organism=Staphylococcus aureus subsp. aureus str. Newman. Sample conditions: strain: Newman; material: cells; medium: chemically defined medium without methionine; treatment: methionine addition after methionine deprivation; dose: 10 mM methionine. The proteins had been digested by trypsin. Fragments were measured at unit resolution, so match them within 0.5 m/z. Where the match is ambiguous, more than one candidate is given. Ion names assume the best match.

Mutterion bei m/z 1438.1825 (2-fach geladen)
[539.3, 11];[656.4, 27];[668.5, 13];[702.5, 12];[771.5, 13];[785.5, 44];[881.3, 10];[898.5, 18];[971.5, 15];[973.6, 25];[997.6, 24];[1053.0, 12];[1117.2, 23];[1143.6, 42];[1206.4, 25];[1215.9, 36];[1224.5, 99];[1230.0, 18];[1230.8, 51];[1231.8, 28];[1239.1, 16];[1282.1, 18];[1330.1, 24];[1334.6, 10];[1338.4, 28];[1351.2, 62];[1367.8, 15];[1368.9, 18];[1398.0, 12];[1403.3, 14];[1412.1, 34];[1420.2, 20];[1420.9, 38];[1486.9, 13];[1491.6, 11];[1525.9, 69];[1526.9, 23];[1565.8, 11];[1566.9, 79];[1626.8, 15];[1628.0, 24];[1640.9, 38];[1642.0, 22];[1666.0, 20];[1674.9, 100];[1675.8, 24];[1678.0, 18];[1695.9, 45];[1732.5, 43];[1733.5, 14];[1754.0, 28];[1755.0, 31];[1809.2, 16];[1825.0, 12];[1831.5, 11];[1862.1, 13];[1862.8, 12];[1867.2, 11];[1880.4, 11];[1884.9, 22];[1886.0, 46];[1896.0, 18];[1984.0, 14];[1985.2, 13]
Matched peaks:
1143.6  y10
1230.8  y11
1367.8  y12
1525.9  y14
1640.9  y15
1754.0  y16
1884.9  y17
1984.0  y18
1224.5  y23 2+
1338.4  y25 2+
539.3  b6-H2O
973.6  b10-H2O
1231.8  y11 13C
1526.9  y14 13C
1642.0  y15 13C
1755.0  y16 13C
1985.2  y18 13C
Leading candidate: EAIDAGFTSVMIDASHSPFEENVATTK[Label:13C(6)15N(2)]
Conf.: 90%
Calculated mass: 2874.3473 Da
Error: +1.1 ppm
Matched intensity: 33%
Bonds covered: 10 of 26
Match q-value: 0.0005
Order not shown by the fragments: E1-A2, I3-D4, A5-S9, A14-S15, P18-K27